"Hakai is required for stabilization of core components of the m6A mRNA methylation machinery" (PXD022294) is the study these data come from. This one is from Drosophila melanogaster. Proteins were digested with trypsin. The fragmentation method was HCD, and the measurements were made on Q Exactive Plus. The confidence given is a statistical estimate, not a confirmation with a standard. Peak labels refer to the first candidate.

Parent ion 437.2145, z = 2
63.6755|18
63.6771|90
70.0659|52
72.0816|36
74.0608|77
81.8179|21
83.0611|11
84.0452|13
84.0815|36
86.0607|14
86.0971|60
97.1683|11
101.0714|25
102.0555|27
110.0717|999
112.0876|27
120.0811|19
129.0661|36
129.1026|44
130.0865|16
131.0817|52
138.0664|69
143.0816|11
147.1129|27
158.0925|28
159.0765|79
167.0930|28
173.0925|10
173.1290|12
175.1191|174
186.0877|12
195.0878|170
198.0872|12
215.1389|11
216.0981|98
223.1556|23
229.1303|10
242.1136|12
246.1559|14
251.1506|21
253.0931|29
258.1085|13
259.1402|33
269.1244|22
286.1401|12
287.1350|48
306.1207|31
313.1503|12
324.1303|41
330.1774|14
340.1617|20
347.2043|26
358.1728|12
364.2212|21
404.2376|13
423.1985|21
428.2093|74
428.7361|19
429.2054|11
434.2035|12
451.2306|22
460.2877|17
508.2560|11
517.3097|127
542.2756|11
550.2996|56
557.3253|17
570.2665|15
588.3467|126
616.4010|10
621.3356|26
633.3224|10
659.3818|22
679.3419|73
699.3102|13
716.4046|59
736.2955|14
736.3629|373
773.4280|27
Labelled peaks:
- imm(V), 72.08
- imm(E-H2O), 84.05
- imm(E), 102.06
- imm(H), 110.07
- imm(R-NH3), 112.09
- imm(F), 120.08
- y1-NH3, 158.09
- a2, 167.09
- y1, 175.12
- b2, 195.09
- int(GEV), 286.14
- y2-NH3, 287.14
- b3-H2O, 306.12
- b3, 324.13
- b4, 423.20
- p-H2O 2+, 428.21
- y3-NH3, 434.20
- y3, 451.23
- a5, 542.28
- y4, 550.30
- b5, 570.27
- y5, 679.34
- b6, 699.31
- y6, 736.36
Matches:
#1 HGEVFER, probability 0.99
Calculated monoisotopic mass: 872.4141 Da
Explained intensity: 58%
Backbone bonds with an ion: 6 of 6
Protein: Nuclear pore complex protein Nup133 (Nup133, Q9VCW3)